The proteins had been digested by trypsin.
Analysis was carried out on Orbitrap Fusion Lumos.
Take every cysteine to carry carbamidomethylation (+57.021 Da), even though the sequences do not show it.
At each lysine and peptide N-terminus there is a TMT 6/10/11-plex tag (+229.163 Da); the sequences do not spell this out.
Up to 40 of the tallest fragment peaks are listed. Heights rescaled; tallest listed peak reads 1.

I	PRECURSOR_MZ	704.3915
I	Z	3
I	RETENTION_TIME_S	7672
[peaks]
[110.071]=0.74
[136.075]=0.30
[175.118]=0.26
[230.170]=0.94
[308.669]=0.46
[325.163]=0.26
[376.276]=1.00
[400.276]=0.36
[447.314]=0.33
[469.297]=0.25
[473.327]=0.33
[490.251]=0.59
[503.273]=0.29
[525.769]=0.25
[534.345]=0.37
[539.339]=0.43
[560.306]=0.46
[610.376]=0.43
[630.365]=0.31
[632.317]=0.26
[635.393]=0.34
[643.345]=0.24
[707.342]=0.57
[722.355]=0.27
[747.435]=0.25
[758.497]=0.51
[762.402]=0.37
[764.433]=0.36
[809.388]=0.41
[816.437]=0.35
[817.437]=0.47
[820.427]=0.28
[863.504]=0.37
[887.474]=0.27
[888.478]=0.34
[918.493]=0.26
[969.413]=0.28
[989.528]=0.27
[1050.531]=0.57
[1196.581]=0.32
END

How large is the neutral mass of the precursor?
Take the m/z, subtract 1.00728, multiply what remains by 3, and you get 2110.153 Da.

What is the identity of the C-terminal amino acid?
Lysine (K)

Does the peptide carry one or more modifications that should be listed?
Negative.

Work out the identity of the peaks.
376.28 = y1 | 447.31 = y2 | 534.35 = y3 | 635.39 = y4 | 764.43 = y5 | 863.50 = y6 | 722.36 = b4 | 809.39 = b5 | 1050.53 = b8 | 136.08 = imm Y | 230.17 = intact tag

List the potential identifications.
1) EYAESIGAVVVETSAK	almost certain, 99%

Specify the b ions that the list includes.
b4, b5 and b8.

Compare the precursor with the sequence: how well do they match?
With a calculated m/z of 704.3927, the error comes to -1.7 ppm.

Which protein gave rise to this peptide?
RAB31, member RAS oncogene family (RAB31, A0ABI7WB10), residues 153 to 168.